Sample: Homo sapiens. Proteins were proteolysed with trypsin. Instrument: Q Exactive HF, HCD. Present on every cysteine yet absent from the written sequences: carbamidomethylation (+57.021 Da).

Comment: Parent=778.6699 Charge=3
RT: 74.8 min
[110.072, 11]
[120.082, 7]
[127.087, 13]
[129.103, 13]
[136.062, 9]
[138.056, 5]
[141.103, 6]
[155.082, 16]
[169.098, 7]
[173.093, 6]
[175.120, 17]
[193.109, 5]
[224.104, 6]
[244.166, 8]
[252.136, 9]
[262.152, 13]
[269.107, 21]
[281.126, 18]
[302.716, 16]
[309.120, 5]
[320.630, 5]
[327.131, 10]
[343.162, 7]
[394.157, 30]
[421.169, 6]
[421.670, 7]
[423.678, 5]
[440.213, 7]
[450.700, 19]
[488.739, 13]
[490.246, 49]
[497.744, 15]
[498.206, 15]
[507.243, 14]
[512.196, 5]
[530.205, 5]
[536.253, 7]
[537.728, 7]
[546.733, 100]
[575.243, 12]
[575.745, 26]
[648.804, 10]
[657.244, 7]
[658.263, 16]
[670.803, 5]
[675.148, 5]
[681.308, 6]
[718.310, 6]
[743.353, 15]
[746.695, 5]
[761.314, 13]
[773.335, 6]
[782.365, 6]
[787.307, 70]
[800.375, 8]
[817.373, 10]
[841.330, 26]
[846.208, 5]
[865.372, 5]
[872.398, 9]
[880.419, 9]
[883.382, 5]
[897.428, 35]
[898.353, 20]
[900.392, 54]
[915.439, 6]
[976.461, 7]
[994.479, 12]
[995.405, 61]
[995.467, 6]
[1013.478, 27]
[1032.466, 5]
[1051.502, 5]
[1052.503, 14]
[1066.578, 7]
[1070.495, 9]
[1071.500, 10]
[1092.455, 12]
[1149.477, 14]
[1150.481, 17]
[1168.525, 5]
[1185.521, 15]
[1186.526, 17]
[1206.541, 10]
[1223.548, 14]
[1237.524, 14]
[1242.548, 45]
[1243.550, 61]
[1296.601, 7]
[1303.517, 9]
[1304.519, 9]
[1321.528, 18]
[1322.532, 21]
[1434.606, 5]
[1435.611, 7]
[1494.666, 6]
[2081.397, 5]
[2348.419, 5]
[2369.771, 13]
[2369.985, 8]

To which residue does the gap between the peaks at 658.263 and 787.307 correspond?
Here the gap is 129.044, a match for glutamate (E) with its residue mass of 129.043.

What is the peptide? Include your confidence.
- HMSSSQELLGDGPPGPSS(ph)PMSR | firm

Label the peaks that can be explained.
110.07 is Imm-H, 127.09 is internal GP-CO, 155.08 is internal GP, 175.12 is y(1), 252.14 is internal GPP, 262.15 is y(2), 269.11 is b(2), 320.63 is b(6)-H2O 2+, 327.13 is internal GDGP, 343.16 is internal LGDG, 394.16 is b(7) 2+, 421.17 is y(7) 2+, 450.70 is b(8) 2+, 490.25 is y(4), 497.74 is y(10)-H3PO4 2+, 498.21 is y(9) 2+, 507.24 is b(9) 2+, 512.20 is b(5)-H2O, 530.21 is b(5), 537.73 is y(10)-H2O 2+, 546.73 is y(10) 2+, 575.24 is y(11) 2+, 657.24 is y(5), 658.26 is b(6), 743.35 is y(7)-H3PO4, 787.31 is b(7), 800.38 is y(8)-H3PO4, 841.33 is y(7), 872.40 is a(8), 897.43 is y(9)-H3PO4, 898.35 is y(8), 900.39 is b(8), 994.48 is y(10)-H3PO4, 995.41 is y(9), 995.47 is b(9)-H2O, 1013.48 is b(9), 1051.50 is y(11)-H3PO4, 1070.50 is b(10), 1071.50 is b(10) isotope, 1092.46 is y(10), 1149.48 is y(11), 1150.48 is y(11) isotope, 1185.52 is b(11), 1186.53 is b(11) isotope, 1223.55 is y(13)-H3PO4, 1242.55 is b(12), 1243.55 is b(12) isotope, 1303.52 is y(13)-H2O, 1304.52 is y(13)-H2O isotope, 1321.53 is y(13), 1322.53 is y(13) isotope, 1434.61 is y(14), 1435.61 is y(14) isotope

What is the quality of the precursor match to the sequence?
Compared with the calculated m/z (778.6679), the error amounts to +2.6 ppm.

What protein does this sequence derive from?
Caskin-1 (CASKIN1, Q8WXD9), residues 702 to 723.

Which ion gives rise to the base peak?
m/z 546.733 is due to y(10) 2+, that is, the last 10 residues (PPGPSSPMSR), charge 2+.